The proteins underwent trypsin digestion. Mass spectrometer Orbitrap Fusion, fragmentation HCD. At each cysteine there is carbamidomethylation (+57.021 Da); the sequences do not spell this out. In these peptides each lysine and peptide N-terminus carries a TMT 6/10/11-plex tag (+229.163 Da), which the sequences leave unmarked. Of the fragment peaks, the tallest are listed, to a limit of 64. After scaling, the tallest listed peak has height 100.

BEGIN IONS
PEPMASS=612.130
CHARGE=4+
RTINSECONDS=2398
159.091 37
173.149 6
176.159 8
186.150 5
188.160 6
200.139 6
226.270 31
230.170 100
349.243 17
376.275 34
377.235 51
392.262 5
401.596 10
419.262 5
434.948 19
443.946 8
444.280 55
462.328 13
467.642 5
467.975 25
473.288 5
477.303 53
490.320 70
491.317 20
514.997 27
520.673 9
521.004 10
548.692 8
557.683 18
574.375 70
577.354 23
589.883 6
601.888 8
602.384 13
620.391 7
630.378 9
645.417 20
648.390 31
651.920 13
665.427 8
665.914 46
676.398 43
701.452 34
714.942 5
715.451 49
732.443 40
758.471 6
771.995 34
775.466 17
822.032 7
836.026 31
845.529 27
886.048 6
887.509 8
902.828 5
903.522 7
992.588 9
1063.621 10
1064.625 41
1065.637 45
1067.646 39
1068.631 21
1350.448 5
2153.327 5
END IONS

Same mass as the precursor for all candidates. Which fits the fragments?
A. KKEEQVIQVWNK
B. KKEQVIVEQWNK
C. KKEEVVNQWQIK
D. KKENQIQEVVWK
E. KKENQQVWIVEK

It is A, KKEEQVIQVWNK.

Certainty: confident, 99%
Peak identities: Imm-W = 159.09; intact tag = 230.17; y1 = 376.28; b4^3+ = 401.60; b5^3+ = 444.28; y2-17 = 473.29; b6^3+ = 477.30; y2 = 490.32; b7^3+ = 515.00; b8^3+ = 557.68; b4^2+ = 601.89; b5^2+ = 665.91; y3 = 676.40; b6^2+ = 715.45; b7^2+ = 772.00; y4 = 775.47; b8^2+ = 836.03; y5 = 903.52